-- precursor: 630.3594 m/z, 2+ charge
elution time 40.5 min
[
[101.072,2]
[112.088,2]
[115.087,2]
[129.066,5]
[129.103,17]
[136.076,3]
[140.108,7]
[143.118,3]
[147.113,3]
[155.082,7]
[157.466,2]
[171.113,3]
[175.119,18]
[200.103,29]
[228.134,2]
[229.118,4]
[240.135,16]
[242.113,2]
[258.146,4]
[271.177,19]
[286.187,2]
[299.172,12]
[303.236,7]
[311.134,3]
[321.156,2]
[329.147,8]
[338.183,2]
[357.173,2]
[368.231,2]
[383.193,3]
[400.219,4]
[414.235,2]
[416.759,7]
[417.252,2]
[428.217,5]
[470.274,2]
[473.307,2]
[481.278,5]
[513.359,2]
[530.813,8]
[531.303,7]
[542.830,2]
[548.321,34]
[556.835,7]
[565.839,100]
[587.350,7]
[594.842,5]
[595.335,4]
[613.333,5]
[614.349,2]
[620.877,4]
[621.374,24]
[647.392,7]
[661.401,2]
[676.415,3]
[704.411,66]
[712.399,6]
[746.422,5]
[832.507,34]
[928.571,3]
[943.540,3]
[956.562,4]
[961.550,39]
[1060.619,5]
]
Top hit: AGAVEKGVPLYR (prob. 99%)
Molecular formula: C57H94N16O16
Monoisotopic mass: 1258.7034 Da
Error: +0.7 ppm
Share of listed intensity explained: 59%
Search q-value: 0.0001
Protein: Alpha-enolase (ENO1, P06733)
Protein positions: 121-132
Species: Homo sapiens
Residues the ladder does not order: P9-L10
What each peak is:
[
[101.072,2] a2+
[112.088,2] R-NH3 immonium
[115.087,2] ?
[129.066,5] b2+
[129.103,17] ?
[136.076,3] Y immonium
[140.108,7] ?
[143.118,3] internal-AV-CO
[147.113,3] ?
[155.082,7] ?
[157.466,2] ?
[171.113,3] internal-AV
[175.119,18] y1+
[200.103,29] b3+
[228.134,2] internal-GAV
[229.118,4] internal-VE
[240.135,16] internal-EK-H2O
[242.113,2] ?
[258.146,4] internal-EK
[271.177,19] a4+
[286.187,2] ?
[299.172,12] b4+
[303.236,7] ?
[311.134,3] ?
[321.156,2] y2-NH3+
[329.147,8] ?
[338.183,2] y2+
[357.173,2] ?
[368.231,2] ?
[383.193,3] ?
[400.219,4] a5+
[414.235,2] internal-VEKG
[416.759,7] y7++
[417.252,2] ?
[428.217,5] b5+
[470.274,2] ?
[473.307,2] ?
[481.278,5] y8++
[513.359,2] ?
[530.813,8] y9++
[531.303,7] ?
[542.830,2] ?
[548.321,34] y4+
[556.835,7] ?
[565.839,100] ?
[587.350,7] ?
[594.842,5] y11++
[595.335,4] ?
[613.333,5] b7+
[614.349,2] ?
[620.877,4] ?
[621.374,24] ?
[647.392,7] y5+
[661.401,2] ?
[676.415,3] ?
[704.411,66] y6+
[712.399,6] b8+
[746.422,5] ?
[832.507,34] y7+
[928.571,3] ?
[943.540,3] y8-H2O+
[956.562,4] ?
[961.550,39] y8+
[1060.619,5] y9+
]

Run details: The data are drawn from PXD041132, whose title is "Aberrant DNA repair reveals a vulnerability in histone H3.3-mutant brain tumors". The specimen is from Homo sapiens. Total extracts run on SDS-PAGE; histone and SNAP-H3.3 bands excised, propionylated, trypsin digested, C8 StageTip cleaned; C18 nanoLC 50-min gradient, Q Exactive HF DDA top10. The sample: strain: U2OS; material: cells (histone gel bands from total extract). Digestion protease: trypsin. Mass spectrometer Q Exactive HF, fragmentation HCD.